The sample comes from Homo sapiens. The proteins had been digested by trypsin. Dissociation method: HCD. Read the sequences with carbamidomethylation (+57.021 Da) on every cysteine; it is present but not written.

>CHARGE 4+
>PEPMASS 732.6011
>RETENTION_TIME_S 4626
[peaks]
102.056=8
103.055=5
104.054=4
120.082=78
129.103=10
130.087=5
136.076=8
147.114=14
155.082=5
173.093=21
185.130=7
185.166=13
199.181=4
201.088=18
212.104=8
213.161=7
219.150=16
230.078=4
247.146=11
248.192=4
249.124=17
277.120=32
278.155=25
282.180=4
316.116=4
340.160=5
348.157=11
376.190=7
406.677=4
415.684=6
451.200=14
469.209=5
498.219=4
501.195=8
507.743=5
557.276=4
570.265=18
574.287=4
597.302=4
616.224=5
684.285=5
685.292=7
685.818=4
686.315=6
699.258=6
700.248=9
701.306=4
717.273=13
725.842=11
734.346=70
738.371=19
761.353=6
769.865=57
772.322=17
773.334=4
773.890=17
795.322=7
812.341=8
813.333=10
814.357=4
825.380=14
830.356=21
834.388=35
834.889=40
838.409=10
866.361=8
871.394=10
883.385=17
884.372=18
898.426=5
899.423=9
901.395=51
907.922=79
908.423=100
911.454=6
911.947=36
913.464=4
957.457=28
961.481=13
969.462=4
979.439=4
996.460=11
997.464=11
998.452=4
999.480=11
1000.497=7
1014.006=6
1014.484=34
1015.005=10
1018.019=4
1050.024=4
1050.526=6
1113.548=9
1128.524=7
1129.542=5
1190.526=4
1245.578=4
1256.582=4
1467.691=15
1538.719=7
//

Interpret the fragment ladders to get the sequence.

Given a precursor m/z of 732.6011 and a charge of 4+, the neutral mass equals 2926.375 Da.

We read the y series from the C-terminus, starting from water plus a proton (19.018):
y1 147.114: +128.096 = K
y2 278.155: +131.041 = M
y4 570.265: +292.110 = possibly E + Y
y5 685.292: +115.027 = D
y6 772.322: +87.030 = S
y7 871.394: +99.072 = V
y8 999.480: +128.086 = K
y9 1128.524: +129.044 = E
y10 1256.582: +128.058 = Q
y12 1467.691: +211.109 = possibly N + P
y13 1538.719: +71.028 = A
Step from the last y ion to MH+: 1388.66 = unidentified residues

Reading the b ions from the N-terminus, with a proton (1.007) as the start:
b2 201.088: +200.081 = possibly A + E
b3 316.116: +115.028 = D
b5 501.195: +185.079 = possibly A + N, or G + Q
b6 616.224: +115.029 = D
b7 717.273: +101.049 = T
b8 830.356: +113.083 = L/I
b9 901.395: +71.039 = A
b10 1014.484: +113.089 = L/I
b11 1113.548: +99.064 = V

Across the two ladders, b 1113.548 to the complement of y 1538.719: 276.12 = possibly E + F

Result: <gap 200.081>D<gap 185.079>DTLALV<gap 276.12>A<gap 211.109>QEKVSD<gap 292.110>MK, incomplete where a mass is shown. Leu and Ile weigh the same, so both are written L.

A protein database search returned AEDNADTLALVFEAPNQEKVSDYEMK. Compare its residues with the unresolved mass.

AE weighs 200.080, for the gap of 200.081.
NA weighs 185.080, for the gap of 185.079.
FE weighs 276.111, for the gap of 276.12.
PN weighs 211.096, for the gap of 211.109.
YE weighs 292.106, for the gap of 292.110.
The whole peptide comes to 2926.354 Da, against 2926.375 measured.

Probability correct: 99%
Matched peaks: 147.11 (y1), 278.16 (y2), 570.27 (y4), 685.29 (y5), 772.32 (y6), 871.39 (y7), 999.48 (y8), 1128.52 (y9), 1256.58 (y10), 685.82 (y11^2), 1467.69 (y12), 734.35 (y12^2), 1538.72 (y13), 769.87 (y13^2), 834.39 (y14^2), 907.92 (y15^2), 957.46 (y16^2), 1014.01 (y17^2), 201.09 (b2), 316.12 (b3), 501.20 (b5), 616.22 (b6), 717.27 (b7), 830.36 (b8), 901.40 (b9), 1014.48 (b10), 1113.55 (b11), 129.10 (y1-18), 130.09 (y1-17), 277.12 (y4-17^2), 761.35 (y13-17^2), 825.38 (y14-18^2), 699.26 (b7-18), 700.25 (b7-17), 812.34 (b8-18), 813.33 (b8-17), 883.39 (b9-18), 884.37 (b9-17), 996.46 (b10-18), 173.09 (a2), 185.13 (int(LA)), 185.17 (int(LV-28)), 212.10 (int(PN)), 213.16 (int(LV)), 219.15 (int(VF-28)), 230.08 (int(DN)), 247.15 (int(VF)), 348.16 (int(FEA)), 376.19 (int(VFE)), 469.21 (int(PNQE)), 597.30 (int(PNQEK)), 102.06 (imm. E), 104.05 (imm. M), 120.08 (imm. F), 136.08 (imm. Y), 686.32 (y11^2+i), 834.89 (y14^2+i), 908.42 (y15^2+i), 997.46 (b10-18+i)